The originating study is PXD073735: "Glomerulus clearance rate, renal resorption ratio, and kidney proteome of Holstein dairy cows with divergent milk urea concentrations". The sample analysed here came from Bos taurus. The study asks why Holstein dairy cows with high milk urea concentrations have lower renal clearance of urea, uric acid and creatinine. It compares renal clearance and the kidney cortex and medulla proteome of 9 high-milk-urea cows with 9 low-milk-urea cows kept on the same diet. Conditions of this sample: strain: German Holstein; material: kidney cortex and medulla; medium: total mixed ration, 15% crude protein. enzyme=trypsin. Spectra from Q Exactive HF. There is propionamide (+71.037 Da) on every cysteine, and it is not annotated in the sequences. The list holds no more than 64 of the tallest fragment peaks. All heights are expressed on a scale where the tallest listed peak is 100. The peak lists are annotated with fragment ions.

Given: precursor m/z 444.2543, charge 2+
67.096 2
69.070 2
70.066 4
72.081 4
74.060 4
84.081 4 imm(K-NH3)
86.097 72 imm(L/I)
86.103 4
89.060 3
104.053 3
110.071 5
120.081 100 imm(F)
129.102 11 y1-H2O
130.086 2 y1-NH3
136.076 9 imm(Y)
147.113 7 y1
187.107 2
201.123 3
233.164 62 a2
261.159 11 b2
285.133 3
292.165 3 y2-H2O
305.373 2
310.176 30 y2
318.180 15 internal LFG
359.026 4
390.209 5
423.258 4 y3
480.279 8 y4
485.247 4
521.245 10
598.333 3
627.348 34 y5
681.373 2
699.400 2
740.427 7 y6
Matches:
1) FLFGIYK, high
Mods: none
Calculated monoisotopic mass: 886.4953 Da
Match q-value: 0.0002
From protein: Lysosomal acid phosphatase (ACP2, Q0P5F0)
Location: 242-248
Neutral mass: 886.494 Da
Order not shown by the fragments: none
Probable second peptide in the scan: HFSLLTIMTNR/3 at m/z 444.91, with b2 285.133, y3 390.209, b4 485.247, y4 521.245, b5 598.333